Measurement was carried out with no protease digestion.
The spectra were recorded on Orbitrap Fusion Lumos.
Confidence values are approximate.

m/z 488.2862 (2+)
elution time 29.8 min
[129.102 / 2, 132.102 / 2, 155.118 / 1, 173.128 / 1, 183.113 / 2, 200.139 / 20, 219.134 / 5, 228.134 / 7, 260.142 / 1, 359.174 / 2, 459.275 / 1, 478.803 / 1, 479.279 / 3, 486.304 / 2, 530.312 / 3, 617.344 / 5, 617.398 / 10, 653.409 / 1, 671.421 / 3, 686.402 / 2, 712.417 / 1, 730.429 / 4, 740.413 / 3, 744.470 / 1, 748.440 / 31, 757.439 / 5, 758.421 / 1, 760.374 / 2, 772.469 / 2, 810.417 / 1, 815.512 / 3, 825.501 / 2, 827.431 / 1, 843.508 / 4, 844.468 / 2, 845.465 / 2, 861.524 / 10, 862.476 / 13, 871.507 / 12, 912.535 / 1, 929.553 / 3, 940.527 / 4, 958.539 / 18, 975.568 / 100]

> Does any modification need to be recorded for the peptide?
The answer is no.

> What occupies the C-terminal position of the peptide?
Leucine or isoleucine, L/I.

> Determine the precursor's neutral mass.
974.558 Da, calculated as (m/z − 1.00728) × 2.

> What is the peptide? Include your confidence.
NLMKKAASI
Probability correct: 0.99

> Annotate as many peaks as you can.
mz,ion
132.102,y1
200.139,a2
219.134,y2
228.134,b2
359.174,b3
459.275,internal MKKA
479.279,precursor-H2O^2+
617.398,y6
686.402,b6
730.429,y7-H2O
740.413,b7-NH3
748.440,y7
757.439,b7
843.508,y8-H2O
844.468,b8
845.465,b8 M+1
861.524,y8
975.568,precursor

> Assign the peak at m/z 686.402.
The ion at m/z 686.402 is b6, corresponding to the first 6 residues (NLMKKA), charge 1+.

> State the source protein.
FACT complex subunit SPT16 (SUPT16H, Q9Y5B9), residues 181 to 189.

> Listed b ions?
b2, b3, b6, b7 and b8.

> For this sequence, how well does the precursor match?
Theoretical m/z = 488.2864, thus error = -0.5 ppm.